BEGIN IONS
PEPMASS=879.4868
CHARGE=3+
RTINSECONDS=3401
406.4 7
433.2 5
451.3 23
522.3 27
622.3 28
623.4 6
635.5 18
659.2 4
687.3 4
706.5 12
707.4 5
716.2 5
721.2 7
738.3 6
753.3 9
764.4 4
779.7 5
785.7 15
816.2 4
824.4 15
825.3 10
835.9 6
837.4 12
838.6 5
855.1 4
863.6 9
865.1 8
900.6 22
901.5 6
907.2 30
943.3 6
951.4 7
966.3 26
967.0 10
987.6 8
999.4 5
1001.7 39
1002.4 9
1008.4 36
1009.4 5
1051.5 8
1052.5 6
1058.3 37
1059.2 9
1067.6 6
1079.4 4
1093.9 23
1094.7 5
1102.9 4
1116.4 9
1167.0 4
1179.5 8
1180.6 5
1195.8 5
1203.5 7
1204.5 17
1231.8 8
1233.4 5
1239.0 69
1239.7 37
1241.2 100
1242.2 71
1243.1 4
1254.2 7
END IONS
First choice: [TMTpro]-TTDMAPSK[TMTpro]ETEMALAK[TMTpro] - 0.99
PTMs: a TMTpro tag on the N-terminus, a TMTpro tag on K8 and a TMTpro tag on K16 | Chemical formula: C95[13C]21H197N21[15N]6O36S2 | Theoretical neutral mass: 2635.4383 Da | Error: +0.1 ppm | Protein: Microtubule-associated protein 4 (MAP4, P27816) | Location: 247-262 | Precursor neutral mass: 2635.439 Da
Assigned peaks:
  1001.7 b13++
  1058.3 b14++
  1008.4 b7 or y13++
  907.2 y11++
  622.3 b3
  522.3 y2
  966.3 b12++
  451.3 y1
  1093.9 b15++
  900.6 b11++
  635.5 y3
  824.4 b5
  785.7 b9++
  837.4 y5
  706.5 y4
  825.3 b5 13C
  753.3 b4
  1116.4 y15++
  406.4 b1
  835.9 b10++
  1067.6 y7
  623.4 b3 13C
  707.4 y4 13C

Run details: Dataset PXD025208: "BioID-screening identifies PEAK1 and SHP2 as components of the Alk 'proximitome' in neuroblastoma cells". Organism of origin: Homo sapiens. Experimental condition: strain: neuroblastoma cell line expressing inducible ALK-BirA*; material: cells; extract: streptavidin pull-down of biotinylated proteins. Digested with trypsin. Which instrument and fragmentation? Orbitrap Fusion Lumos and CID. Fragments were measured at unit resolution, so match them within 0.5 m/z.